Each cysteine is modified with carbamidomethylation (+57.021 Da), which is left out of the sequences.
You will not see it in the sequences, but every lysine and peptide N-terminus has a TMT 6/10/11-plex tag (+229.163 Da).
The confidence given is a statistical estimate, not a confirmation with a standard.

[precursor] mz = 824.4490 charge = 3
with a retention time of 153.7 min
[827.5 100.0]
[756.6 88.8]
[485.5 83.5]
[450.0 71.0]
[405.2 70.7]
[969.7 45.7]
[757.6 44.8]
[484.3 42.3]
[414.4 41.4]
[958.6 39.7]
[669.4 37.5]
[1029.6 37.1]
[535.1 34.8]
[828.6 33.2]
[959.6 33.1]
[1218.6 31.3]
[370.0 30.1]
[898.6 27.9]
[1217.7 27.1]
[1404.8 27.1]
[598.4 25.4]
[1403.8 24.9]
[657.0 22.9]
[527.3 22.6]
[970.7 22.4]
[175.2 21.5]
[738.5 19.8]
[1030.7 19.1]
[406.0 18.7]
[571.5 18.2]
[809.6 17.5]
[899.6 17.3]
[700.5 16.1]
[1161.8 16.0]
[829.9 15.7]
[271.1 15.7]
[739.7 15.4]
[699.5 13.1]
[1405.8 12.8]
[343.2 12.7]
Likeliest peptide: LALAASAAAVDAGMAMAGQSPVLR
Match confidence: 99%
PTMs: only the fixed ones; Chemical formula: C103[13C]4H184N29[15N]O32S2; Explained intensity: 71%; Backbone bonds with an ion: 15 of 23; Protein match: Polypyrimidine tract-binding protein 1 (PTBP1, P26599); Taxon: Homo sapiens; Cleavage: one end was not made by the enzyme; Order not fixed by the main ion series: S6-A8, D11-A12, G13-M14, M16-G18, P21-L23
Peaks accounted for:
  175.2 y1
  343.2 b1
  414.4 b2
  450.0 b8++
  484.3 y4
  485.5 b9++
  527.3 b3
  535.1 b10++
  571.5 y5
  598.4 b4
  669.4 b5
  699.5 y6
  738.5 b6-H2O or y7-H2O
  756.6 y7 or b6
  809.6 b7-H2O or y8-H2O
  827.5 y8 or b7
  898.6 b8
  899.6 b8 13C
  958.6 y9
  969.7 b9
  970.7 b9 13C
  1029.6 y10
  1030.7 y10 13C
  1217.7 y12
  1403.8 y14
  1404.8 y14 13C

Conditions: The sample was obtained from Homo sapiens. The digesting enzyme was trypsin. Fragmentation: HCD; instrument: Orbitrap Fusion. Fragment masses are of low resolution, good to about 0.5 m/z.